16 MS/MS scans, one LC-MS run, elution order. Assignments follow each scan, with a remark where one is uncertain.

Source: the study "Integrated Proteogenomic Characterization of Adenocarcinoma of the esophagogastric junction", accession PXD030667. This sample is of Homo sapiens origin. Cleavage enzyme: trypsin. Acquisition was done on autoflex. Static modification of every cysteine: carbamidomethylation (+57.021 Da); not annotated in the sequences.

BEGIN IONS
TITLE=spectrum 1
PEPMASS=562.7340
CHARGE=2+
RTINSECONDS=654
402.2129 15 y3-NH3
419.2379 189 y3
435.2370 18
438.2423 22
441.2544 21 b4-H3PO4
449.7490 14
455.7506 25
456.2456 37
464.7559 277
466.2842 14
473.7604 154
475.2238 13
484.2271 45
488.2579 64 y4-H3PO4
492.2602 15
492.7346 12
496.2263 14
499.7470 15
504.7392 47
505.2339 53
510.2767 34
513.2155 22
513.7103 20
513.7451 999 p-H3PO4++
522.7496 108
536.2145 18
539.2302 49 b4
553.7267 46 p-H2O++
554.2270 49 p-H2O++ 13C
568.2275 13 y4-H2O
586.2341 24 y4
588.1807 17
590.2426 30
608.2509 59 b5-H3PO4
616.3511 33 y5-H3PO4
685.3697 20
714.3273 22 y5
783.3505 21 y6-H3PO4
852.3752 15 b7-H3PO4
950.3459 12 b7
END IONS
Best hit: SRS[Phospho]KS[Phospho]PFR
Estimated probability: 75%
Next best: S[Phospho]RSKS[Phospho]PFR (prob. 25%)
Organism: Homo sapiens; Precursor neutral mass: 1123.453 Da

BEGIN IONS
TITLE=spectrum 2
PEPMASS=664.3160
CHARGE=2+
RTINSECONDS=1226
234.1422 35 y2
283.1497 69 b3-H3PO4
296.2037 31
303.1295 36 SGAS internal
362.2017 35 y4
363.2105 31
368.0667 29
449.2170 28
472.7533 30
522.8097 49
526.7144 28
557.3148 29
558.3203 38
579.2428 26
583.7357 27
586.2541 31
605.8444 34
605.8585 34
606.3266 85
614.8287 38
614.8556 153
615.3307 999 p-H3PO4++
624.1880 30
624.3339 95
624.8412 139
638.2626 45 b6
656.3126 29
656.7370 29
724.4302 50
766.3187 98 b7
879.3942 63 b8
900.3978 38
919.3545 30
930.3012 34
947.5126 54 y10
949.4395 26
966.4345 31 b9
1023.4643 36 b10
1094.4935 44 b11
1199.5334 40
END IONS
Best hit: RGS[Phospho]SLGQISGASK
Estimated probability: 95%
Next best: none
Precursor mass error: -8.9 ppm; Organism: Homo sapiens; Precursor neutral mass: 1326.617 Da

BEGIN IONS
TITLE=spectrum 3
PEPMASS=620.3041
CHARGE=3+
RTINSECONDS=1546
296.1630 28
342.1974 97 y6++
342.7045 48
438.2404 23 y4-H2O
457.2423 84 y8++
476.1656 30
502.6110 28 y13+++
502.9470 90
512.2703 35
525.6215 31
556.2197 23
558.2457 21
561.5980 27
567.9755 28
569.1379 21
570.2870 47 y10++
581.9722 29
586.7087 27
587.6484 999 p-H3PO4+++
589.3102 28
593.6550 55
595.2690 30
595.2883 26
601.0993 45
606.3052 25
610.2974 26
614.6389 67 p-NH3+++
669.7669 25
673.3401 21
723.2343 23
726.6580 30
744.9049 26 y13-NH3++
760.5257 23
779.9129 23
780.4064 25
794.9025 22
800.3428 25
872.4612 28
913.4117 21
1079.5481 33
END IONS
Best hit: SVS[Phospho]PLRPETEARPPSR
Estimated probability: 40%
Next best: S[Phospho]VSPLRPETEARPPSR (prob. 20%)
Precursor neutral mass: 1857.890 Da

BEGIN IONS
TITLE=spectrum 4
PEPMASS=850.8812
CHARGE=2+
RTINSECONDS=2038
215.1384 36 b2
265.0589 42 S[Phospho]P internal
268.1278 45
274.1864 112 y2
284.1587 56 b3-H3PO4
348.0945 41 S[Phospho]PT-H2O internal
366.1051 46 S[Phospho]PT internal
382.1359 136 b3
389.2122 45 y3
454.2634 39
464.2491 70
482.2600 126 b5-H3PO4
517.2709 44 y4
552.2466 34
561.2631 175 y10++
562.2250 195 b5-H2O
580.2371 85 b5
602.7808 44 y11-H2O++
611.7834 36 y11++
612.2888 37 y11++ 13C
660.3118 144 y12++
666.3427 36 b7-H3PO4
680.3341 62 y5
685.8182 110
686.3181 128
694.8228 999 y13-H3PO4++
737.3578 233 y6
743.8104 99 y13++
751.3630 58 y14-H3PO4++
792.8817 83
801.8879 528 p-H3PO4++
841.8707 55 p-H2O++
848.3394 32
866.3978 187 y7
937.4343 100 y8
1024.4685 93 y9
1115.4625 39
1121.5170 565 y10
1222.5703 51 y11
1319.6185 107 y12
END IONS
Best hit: TLS[Phospho]PTPSAEGYQDVR
Estimated probability: 99%
Next best: none
Precursor mass error: +1.4 ppm; Organism: Homo sapiens; Precursor neutral mass: 1699.748 Da

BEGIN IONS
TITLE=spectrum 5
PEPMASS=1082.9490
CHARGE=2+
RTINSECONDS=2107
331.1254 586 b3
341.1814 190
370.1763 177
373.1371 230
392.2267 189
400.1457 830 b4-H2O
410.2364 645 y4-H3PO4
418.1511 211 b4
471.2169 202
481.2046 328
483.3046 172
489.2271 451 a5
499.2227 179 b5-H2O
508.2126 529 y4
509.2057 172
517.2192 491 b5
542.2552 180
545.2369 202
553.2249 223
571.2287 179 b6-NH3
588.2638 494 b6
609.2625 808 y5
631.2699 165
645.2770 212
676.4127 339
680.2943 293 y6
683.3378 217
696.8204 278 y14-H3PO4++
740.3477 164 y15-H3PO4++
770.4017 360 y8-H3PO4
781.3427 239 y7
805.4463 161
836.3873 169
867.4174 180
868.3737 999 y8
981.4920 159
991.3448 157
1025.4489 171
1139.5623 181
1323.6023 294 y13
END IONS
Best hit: TDNSVASS[Phospho]PSSAISTATPS[Phospho]PK
Estimated probability: 85%
Next best: TDNSVAS[Phospho]SPSSAISTATPS[Phospho]PK (prob. 10%)
Precursor mass error: -6.4 ppm; Organism: Homo sapiens; Precursor neutral mass: 2163.883 Da

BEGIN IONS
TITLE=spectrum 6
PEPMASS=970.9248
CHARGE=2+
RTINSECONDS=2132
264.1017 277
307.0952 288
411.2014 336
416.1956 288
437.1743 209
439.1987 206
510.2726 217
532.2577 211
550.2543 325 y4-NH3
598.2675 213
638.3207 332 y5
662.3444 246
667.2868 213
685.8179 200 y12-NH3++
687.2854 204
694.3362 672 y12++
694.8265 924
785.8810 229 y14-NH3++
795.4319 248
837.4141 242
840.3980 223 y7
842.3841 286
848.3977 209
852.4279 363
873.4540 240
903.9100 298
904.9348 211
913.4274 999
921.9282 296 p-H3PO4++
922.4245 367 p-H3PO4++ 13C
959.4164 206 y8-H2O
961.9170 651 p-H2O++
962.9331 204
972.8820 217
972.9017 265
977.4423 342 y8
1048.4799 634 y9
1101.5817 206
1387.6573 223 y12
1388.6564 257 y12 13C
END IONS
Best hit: EGS[Phospho]SIPELAHSDAYQTR
Estimated probability: 45%
Next best: EGSS[Phospho]IPELAHSDAYQTR (prob. 45%)
Organism: Homo sapiens; Precursor neutral mass: 1939.835 Da

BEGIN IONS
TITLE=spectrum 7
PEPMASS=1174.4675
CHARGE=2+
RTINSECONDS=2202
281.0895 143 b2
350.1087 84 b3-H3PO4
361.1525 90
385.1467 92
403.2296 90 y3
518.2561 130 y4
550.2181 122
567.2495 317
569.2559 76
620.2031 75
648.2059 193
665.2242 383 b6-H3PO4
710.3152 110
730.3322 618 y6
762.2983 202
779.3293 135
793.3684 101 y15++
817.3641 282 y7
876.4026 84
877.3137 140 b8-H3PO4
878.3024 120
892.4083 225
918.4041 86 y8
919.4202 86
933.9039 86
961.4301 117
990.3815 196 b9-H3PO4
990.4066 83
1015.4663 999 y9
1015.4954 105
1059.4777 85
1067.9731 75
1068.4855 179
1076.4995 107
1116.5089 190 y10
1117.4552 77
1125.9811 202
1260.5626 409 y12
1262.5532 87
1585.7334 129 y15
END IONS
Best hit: S[Phospho]LS[Phospho]NSNPDISGTPTSPDDEVR
Estimated probability: 65%
Next best: S[Phospho]LSNS[Phospho]NPDISGTPTSPDDEVR (prob. 30%)
Organism: Homo sapiens; Precursor neutral mass: 2346.920 Da

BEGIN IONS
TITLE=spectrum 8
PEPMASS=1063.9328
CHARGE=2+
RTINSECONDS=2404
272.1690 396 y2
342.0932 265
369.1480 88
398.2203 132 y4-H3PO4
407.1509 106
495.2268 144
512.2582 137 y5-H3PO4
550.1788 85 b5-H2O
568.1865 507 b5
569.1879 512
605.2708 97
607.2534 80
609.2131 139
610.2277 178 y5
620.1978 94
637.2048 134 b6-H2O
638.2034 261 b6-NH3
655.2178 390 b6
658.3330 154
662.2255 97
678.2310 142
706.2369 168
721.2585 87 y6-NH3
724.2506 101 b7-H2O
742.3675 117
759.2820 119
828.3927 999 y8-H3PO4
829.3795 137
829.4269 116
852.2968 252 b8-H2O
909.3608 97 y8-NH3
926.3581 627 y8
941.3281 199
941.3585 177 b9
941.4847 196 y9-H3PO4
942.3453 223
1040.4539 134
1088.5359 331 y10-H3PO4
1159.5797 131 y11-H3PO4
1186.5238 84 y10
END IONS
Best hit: [Gln->pyro-Glu]-QPEDDSSQAFISTQNGS[Phospho]PR
Estimated probability: 99%
Next best: none
Precursor mass error: -3.7 ppm; Organism: Homo sapiens; Precursor neutral mass: 2125.851 Da

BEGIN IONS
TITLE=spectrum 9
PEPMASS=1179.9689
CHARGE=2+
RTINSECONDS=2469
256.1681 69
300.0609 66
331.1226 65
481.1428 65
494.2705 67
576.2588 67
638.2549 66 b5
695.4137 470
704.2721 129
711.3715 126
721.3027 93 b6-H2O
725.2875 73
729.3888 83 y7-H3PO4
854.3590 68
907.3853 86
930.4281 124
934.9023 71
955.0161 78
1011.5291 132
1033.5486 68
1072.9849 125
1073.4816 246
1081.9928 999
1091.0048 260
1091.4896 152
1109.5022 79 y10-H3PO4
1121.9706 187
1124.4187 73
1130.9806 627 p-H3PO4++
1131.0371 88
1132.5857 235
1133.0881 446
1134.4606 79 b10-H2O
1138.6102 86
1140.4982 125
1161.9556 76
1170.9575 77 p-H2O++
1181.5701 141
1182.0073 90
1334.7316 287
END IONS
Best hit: SCYNLTNPSDS[Phospho]GRGSS[Phospho]LLDR
Estimated probability: 20%
Next best: SCYNLTNPSDS[Phospho]GRGS[Phospho]SLLDR (prob. 15%); SCYNLTNPS[Phospho]DSGRGSS[Phospho]LLDR (prob. 5%); SCYNLTNPS[Phospho]DSGRGS[Phospho]SLLDR (prob. 5%)
Precursor neutral mass: 2357.923 Da

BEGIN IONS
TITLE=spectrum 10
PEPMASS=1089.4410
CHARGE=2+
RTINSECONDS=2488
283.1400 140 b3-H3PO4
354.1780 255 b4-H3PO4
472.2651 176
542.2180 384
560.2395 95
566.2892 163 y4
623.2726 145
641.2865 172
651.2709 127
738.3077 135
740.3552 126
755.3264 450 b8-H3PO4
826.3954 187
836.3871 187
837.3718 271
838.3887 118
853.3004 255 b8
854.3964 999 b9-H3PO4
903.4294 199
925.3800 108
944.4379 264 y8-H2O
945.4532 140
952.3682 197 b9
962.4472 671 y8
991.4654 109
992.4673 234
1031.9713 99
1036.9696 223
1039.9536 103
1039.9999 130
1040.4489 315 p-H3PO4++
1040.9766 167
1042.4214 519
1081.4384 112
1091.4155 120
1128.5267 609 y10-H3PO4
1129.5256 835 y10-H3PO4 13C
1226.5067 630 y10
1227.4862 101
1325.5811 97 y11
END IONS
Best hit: NVS[Phospho]AGTQDVPS[Phospho]PPSDYVER
Estimated probability: 50%
Next best: NVS[Phospho]AGTQDVPSPPS[Phospho]DYVER (prob. 30%); NVSAGT[Phospho]QDVPS[Phospho]PPSDYVER (prob. 5%)
Organism: Homo sapiens; Precursor neutral mass: 2176.867 Da

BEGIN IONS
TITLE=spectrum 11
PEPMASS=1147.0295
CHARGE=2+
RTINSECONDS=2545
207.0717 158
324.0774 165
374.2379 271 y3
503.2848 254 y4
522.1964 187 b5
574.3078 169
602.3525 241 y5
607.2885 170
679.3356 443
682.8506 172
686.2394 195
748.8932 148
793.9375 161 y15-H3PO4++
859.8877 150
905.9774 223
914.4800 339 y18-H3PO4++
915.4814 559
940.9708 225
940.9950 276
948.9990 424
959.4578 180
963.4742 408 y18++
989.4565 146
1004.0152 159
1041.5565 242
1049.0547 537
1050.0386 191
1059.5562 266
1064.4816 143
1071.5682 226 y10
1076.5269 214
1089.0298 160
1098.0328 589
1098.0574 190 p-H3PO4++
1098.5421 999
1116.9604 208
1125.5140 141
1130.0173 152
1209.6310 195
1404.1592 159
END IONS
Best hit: T[Phospho]VSPGSVS[Phospho]PIHGQGQVVENLK
Estimated probability: 45%
Next best: TVS[Phospho]PGSVS[Phospho]PIHGQGQVVENLK (prob. 35%); T[Phospho]VSPGS[Phospho]VSPIHGQGQVVENLK (prob. 5%)
Organism: Homo sapiens; Precursor neutral mass: 2292.044 Da

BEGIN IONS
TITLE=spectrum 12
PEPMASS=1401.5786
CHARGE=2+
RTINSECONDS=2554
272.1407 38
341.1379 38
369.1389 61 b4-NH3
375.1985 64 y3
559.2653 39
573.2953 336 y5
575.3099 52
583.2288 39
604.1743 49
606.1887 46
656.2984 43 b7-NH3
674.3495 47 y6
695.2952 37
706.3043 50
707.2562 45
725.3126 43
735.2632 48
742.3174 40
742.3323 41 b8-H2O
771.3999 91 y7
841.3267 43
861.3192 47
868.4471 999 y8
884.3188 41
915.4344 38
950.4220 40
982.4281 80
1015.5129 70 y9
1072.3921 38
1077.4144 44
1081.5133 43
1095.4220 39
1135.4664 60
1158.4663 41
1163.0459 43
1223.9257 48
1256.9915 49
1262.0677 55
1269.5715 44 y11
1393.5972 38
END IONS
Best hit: NSPSSSLSPGSGGTDSDS[Phospho]SFPPTPTAER
Estimated probability: 35%
Next best: NSPSSSLSPGSGGTDSDSS[Phospho]FPPTPTAER (prob. 30%); NSPSSSLSPGSGGTDS[Phospho]DSSFPPTPTAER (prob. 10%); NSPSSSLS[Phospho]PGSGGTDSDSSFPPTPTAER (prob. 5%)
Precursor neutral mass: 2801.143 Da

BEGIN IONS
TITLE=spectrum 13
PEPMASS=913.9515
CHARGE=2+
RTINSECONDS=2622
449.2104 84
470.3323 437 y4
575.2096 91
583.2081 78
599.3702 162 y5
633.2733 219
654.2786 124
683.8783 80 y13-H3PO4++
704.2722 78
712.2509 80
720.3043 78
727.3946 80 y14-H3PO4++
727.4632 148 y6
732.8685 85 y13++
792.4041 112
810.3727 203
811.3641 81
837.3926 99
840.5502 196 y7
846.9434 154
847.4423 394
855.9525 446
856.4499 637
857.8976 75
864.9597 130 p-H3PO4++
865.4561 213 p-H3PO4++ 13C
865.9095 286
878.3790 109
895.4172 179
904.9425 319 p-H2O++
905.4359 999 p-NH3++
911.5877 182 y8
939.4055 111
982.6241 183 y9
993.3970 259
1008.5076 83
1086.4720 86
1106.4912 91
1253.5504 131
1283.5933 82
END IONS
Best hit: QFSS[Phospho]ADEAALKEPIIK
Estimated probability: 95%
Next best: none
Precursor mass error: +1.2 ppm; Organism: Homo sapiens; Precursor neutral mass: 1825.888 Da

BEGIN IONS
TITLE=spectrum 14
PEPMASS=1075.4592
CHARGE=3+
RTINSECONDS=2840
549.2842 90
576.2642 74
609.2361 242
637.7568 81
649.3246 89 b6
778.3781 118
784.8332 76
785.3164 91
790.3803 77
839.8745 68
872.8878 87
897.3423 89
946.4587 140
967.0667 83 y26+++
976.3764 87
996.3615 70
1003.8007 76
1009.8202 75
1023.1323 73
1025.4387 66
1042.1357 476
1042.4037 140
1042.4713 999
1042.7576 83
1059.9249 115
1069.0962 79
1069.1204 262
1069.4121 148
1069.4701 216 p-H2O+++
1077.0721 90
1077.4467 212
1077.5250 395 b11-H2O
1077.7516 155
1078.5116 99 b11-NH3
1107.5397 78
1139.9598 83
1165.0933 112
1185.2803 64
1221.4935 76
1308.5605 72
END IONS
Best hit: [Gln->pyro-Glu]-QLTPPEGSSKSEQDQAENEGEDS[Phospho]AVLMER
Estimated probability: 20%
Next best: [Gln->pyro-Glu]-QLT[Phospho]PPEGSSKSEQDQAENEGEDSAVLMER (prob. 10%); [Gln->pyro-Glu]-QLTPPEGS[Phospho]SKSEQDQAENEGEDSAVLMER (prob. 10%); [Gln->pyro-Glu]-QLTPPEGSS[Phospho]KSEQDQAENEGEDSAVLMER (prob. 10%)
Precursor neutral mass: 3223.356 Da

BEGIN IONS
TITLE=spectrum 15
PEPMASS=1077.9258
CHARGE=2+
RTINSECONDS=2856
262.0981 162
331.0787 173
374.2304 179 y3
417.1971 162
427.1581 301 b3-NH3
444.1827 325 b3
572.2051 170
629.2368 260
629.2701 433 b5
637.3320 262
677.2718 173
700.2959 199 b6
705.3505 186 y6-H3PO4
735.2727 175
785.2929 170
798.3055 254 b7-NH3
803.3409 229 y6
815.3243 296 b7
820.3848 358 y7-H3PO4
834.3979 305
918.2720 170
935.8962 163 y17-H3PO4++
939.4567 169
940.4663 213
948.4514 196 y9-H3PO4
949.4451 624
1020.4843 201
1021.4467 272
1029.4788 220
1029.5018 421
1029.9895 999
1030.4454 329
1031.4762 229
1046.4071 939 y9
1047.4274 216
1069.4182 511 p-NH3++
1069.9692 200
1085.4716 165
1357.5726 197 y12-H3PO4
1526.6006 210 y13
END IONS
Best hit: WEQGQADYMGADS[Phospho]FDNIK
Estimated probability: 90%
Next best: none
Precursor mass error: -1.4 ppm; Organism: Homo sapiens; Precursor neutral mass: 2153.837 Da

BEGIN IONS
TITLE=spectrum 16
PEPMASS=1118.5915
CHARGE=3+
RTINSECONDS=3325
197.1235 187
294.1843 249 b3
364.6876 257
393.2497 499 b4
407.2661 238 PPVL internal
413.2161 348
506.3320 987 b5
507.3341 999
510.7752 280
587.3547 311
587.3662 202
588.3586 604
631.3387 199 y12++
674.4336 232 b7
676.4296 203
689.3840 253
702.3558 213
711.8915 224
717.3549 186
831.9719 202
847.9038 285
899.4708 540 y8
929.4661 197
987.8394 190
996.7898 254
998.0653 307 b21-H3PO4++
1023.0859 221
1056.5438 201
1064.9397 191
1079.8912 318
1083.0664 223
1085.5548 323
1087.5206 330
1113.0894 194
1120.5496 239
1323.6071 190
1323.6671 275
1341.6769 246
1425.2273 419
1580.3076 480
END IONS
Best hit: VPPVLPAPLTPHGTS[Phospho]PVGPPTPPPAPTDPQLTK
Estimated probability: 30%
Next best: VPPVLPAPLTPHGTSPVGPPT[Phospho]PPPAPTDPQLTK (prob. 15%); VPPVLPAPLT[Phospho]PHGTSPVGPPTPPPAPTDPQLTK (prob. 10%)
Precursor neutral mass: 3352.753 Da